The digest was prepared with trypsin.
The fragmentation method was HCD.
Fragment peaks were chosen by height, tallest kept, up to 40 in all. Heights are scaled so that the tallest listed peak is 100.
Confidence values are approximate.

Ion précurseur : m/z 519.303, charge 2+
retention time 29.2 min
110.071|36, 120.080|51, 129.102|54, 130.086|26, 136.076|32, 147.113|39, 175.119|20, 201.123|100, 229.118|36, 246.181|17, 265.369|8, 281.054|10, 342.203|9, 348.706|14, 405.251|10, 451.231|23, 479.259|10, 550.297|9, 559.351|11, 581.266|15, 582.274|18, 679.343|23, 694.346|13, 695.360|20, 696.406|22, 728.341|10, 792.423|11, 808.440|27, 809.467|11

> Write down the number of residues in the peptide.
Number of residues: 9.

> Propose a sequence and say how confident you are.
DLIHEAIVK
Certainty: 99%

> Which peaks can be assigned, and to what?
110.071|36 [H immonium], 120.080|51 [?], 129.102|54 [y1-H2O], 130.086|26 [y1-NH3], 136.076|32 [?], 147.113|39 [y1], 175.119|20 [?], 201.123|100 [a2], 229.118|36 [b2], 246.181|17 [y2], 265.369|8 [?], 281.054|10 [?], 342.203|9 [b3], 348.706|14 [y6²⁺], 405.251|10 [y7²⁺], 451.231|23 [internal IHEA], 479.259|10 [b4], 550.297|9 [?], 559.351|11 [y5], 581.266|15 [?], 582.274|18 [?], 679.343|23 [b6], 694.346|13 [?], 695.360|20 [?], 696.406|22 [y6], 728.341|10 [?], 792.423|11 [b7], 808.440|27 [?], 809.467|11 [?]

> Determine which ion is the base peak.
m/z 201.123: a2, the first 2 residues (DL), charge 1+, minus CO.